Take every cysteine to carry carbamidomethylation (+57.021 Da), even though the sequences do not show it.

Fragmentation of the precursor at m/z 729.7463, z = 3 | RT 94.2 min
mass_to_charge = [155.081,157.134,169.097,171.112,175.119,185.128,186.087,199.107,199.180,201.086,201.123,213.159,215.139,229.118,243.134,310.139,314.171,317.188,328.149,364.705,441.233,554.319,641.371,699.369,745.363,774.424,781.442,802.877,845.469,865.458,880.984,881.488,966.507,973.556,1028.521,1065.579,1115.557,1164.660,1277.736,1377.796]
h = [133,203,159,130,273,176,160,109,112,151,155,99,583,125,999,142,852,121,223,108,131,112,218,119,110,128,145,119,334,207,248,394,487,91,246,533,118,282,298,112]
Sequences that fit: {"LEALAGAGQVLVVTHSPQVAAR": "99%"}
Calculated monoisotopic mass: 2186.2172 Da
Matched intensity: 76%
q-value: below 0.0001
Protein: DNA repair protein RecN (recN, Q5LU51)
Residues: 473-494
Protein's organism: Ruegeria pomeroyi
Measured neutral mass: 2186.217 Da
Order not fixed by the main ion series: L1-E2, G6-A7, G8-V10, P17-V19
Interpreted peaks: {"y1": 175.119, "y3": 317.188, "y6": 641.371, "y7²⁺": 364.705, "y8": 865.458, "y9": 966.507, "y10": 1065.579, "y11": 1164.660, "y12": 1277.736, "y15²⁺": 781.442, "y17²⁺": 845.469, "y18²⁺": 880.984, "b2": 243.134, "b3": 314.171, "a2": 215.139, "internal-AL-CO": 157.134, "internal-VA": 171.112, "internal-AL": 185.128, "internal-GQ": 186.087, "internal-EA": 201.086, "internal-VT": 201.123, "internal-VL": 213.159, "y18²⁺ isotope": 881.488}

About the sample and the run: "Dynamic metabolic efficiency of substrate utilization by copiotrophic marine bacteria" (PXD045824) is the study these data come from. The study's record names Alteromonas macleodii and Ruegeria pomeroyi DSS-3. The sample: strain: DSS-3; material: cells; medium: acetate. Peptides were generated by digestion with trypsin. Mass spectrometer: Orbitrap Fusion.